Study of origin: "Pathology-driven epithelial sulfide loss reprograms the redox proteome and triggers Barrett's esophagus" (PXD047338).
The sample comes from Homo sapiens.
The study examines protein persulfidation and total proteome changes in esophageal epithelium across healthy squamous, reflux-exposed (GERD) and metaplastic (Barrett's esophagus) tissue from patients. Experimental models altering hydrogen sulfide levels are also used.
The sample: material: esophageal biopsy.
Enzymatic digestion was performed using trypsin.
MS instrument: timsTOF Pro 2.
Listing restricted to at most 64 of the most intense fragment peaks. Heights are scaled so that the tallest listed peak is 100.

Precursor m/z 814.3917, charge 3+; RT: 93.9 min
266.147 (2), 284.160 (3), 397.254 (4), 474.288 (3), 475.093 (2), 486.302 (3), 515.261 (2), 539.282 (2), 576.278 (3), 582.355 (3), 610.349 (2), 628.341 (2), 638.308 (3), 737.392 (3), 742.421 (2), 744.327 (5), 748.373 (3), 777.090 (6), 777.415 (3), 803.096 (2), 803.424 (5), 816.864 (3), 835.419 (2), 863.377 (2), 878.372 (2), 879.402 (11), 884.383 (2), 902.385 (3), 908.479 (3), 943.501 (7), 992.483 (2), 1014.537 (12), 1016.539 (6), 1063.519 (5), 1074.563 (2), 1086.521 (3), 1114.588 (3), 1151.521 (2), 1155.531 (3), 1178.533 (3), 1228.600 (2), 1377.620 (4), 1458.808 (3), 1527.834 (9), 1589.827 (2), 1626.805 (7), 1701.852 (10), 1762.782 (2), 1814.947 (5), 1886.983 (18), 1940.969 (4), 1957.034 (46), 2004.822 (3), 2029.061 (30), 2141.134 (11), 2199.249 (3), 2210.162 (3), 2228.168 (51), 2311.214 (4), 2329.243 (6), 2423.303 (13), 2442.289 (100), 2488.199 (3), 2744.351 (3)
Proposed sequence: IYPEEM(+15.99)IQTGISAIDGM(+15.99)NSIAR (confidence 60%) / anything else (confidence 40%)
Precursor neutral mass: 2440.153 Da
Fragment annotation: 879.402 y_8, 1063.519 y_10, 1155.531 y_21-H2O(2+), 1178.533 b_10, 992.483 y_9
Probable second peptide in the scan: LTSLAAALDENKDGKVNIDDLVK (3+), giving 1814.947 y_16, 1957.034 y_18, 2141.134 y_20, 2228.168 y_21